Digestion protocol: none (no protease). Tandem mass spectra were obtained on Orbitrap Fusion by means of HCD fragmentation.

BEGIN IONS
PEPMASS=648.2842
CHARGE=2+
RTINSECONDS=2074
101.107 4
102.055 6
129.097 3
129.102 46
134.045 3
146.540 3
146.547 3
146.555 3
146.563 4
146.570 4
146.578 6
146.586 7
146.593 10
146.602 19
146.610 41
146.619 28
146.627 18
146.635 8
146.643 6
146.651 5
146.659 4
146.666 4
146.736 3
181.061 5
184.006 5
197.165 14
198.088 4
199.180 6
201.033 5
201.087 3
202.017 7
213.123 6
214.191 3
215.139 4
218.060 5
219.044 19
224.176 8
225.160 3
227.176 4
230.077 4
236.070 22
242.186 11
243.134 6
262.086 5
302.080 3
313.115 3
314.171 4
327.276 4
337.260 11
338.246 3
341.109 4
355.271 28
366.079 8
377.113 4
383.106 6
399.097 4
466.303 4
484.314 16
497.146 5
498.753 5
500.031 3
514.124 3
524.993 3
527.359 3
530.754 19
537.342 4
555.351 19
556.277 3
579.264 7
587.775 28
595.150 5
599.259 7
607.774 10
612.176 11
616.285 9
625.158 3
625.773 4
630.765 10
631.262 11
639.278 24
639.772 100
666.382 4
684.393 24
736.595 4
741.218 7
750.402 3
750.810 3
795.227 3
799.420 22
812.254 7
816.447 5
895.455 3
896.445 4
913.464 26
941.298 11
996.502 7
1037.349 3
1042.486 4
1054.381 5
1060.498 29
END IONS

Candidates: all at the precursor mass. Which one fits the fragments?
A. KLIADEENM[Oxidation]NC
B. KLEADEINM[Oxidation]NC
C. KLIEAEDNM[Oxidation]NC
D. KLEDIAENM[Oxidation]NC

Option C. Matched b and y ions stand at 12 for A, 10 for B, 18 for C and 10 for D.

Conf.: high
Peak annotations: 236.07 y2; 383.11 y3; 497.15 y4; 612.18 y5; 741.22 y6; 812.25 y7; 941.30 y8; 1054.38 y9; 242.19 b2; 355.27 b3; 484.31 b4; 555.35 b5; 684.39 b6; 799.42 b7; 913.46 b8; 1060.50 b9; 530.75 b9(2+); 587.78 b10(2+); 218.06 y2-H2O; 219.04 y2-NH3; 366.08 y3-NH3; 595.15 y5-NH3; 795.23 y7-NH3; 1037.35 y9-NH3; 224.18 b2-H2O; 225.16 b2-NH3; 337.26 b3-H2O; 338.25 b3-NH3; 466.30 b4-H2O; 537.34 b5-H2O; 666.38 b6-H2O; 895.46 b8-H2O; 896.45 b8-NH3; 996.50 b9-CH4SO; 1042.49 b9-H2O; 579.26 b10-NH3(2+); 101.11 a1; 214.19 a2; 327.28 a3; 527.36 a5; 616.29 prec-CH4SO(2+); 639.28 prec-H2O(2+); 639.77 prec-NH3(2+); 199.18 int. LI-CO; 201.09 int. EA; 215.14 int. IE-CO; 227.18 int. LI; 230.08 int. DN; 243.13 int. IE; 262.09 int. NM[Oxidation]; 314.17 int. IEA; 377.11 int. DNM[Oxidation]; 102.06 imm(E)